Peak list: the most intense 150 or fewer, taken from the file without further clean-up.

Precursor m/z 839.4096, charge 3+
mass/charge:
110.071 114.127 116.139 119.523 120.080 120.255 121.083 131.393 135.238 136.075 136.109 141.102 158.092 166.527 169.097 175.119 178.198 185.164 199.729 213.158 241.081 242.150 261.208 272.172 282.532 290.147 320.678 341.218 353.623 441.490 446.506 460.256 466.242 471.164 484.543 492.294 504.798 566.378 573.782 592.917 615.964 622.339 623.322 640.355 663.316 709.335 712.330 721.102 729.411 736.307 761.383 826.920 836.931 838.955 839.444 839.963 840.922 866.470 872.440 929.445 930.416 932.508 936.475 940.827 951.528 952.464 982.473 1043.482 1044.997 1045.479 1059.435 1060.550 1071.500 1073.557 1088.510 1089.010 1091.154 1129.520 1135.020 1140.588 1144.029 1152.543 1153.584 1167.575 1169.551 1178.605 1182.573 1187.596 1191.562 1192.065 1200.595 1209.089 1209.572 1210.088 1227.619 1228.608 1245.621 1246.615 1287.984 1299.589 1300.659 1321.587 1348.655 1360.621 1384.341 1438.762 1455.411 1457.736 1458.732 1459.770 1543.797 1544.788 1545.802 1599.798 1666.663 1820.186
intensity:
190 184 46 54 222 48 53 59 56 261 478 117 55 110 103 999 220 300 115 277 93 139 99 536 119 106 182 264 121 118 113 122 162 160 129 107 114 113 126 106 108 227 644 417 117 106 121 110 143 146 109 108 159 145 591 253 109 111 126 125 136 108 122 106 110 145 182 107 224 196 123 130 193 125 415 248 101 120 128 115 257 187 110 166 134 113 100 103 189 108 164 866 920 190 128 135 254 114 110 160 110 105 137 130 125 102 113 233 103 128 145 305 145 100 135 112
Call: [Dimethyl]-ALQSGQC[Carbamidomethyl]AGAALDVFTEEPPRDR
Match probability: 90%
Modifications: dimethylation on the N-terminus and carbamidomethylation on C7
Elemental formula: C106H170N32O37S
Calculated mass: 2515.2125 Da
Precursor mass error: -2.2 ppm
Bonds covered: 14 of 22
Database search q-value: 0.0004
Source protein: D-3-phosphoglycerate dehydrogenase (Phgdh, Q61753)
Protein positions: 248-270
Organism: Mus musculus
Observed mass: 2515.207 Da
Order taken from the database: G5-Q6, G9-A10, L12-D13, F15-E18, P19-R21
Peak assignments:
175.119,y(1)
1209.089,y(22)^2
623.322,y(10)^2
640.355,y(5)
1088.510,y(20)^2
1544.788,y(13)
185.164,a(2)
213.158,b(2)
341.218,b(3)
1144.029,y(21)-17^2
1245.621,y(10)
1089.010,y(20)^2 isotope
622.339,y(5)-18
1044.997,y(19)^2
120.080,Imm-F
1152.543,y(21)^2
320.678,y(5)^2
982.473,y(8)-17
466.242,int. PPRD
836.931,y(15)^2
952.464,y(17)^2
1545.802,y(13) isotope
1228.608,y(10)-17
1227.619,y(10)-18
872.440,y(16)^2
573.782,y(9)^2
1129.520,y(9)-17
1246.615,y(10) isotope
1043.482,b(11)
290.147,y(2)
158.092,y(1)-17
121.083,Imm-F isotope

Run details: Sample species: Mus musculus. Experimental condition: strain: C57BL/6; material: primary cortical neurons (embryonic, 7 days in vitro); medium: neurobasal medium with B27; extract: N-terminal peptide enrichment (TAILS); fraction: fraction 2. The protease here was trypsin. Instrument = LTQ Orbitrap; fragmentation = HCD.